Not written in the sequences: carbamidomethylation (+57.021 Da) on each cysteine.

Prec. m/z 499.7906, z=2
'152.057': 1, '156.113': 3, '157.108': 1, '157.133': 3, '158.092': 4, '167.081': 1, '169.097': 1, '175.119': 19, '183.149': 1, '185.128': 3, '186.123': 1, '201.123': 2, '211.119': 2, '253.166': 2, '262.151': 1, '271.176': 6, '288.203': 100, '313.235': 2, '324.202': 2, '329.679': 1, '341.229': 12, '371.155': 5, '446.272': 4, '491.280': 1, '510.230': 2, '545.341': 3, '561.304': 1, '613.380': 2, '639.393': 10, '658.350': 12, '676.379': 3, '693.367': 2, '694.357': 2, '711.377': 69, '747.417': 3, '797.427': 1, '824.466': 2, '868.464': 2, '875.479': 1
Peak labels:
  175.12 y1
  288.20 y2
  561.30 y5
  658.35 y6
  329.68 y6(2+)
  185.13 b2
  341.23 b3
  711.38 b7
  824.47 b8
  157.11 y1-H2O
  158.09 y1-NH3
  271.18 y2-NH3
  797.43 y7-NH3
  868.46 y8-NH3
  324.20 b3-NH3
  693.37 b7-H2O
  694.36 b7-NH3
  157.13 a2
  313.24 a3
  491.28 parent-NH3(2+)
  169.10 internal PA
  371.16 internal PASD
Call: LARPASDIR
Estimated confidence: confident
Not ruled out: -
PTMs: none
Molecular formula: C42H75N15O13
Mass error: -0.2 ppm
Backbone bonds with an ion: 5 of 8
Protein: Iron-sulfur cluster assembly transcription factor IscR, putative (SPO2025, Q5LRU9)
Residues: 67-75
Species: Ruegeria pomeroyi
Measured neutral mass: 997.567 Da

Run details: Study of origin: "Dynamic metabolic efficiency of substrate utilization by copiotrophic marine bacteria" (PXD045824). The study's record names Alteromonas macleodii and Ruegeria pomeroyi DSS-3. Experimental condition: strain: DSS-3; material: cells; medium: glucose + acetate. Proteins were cut into peptides with trypsin. The instrument was Orbitrap Fusion.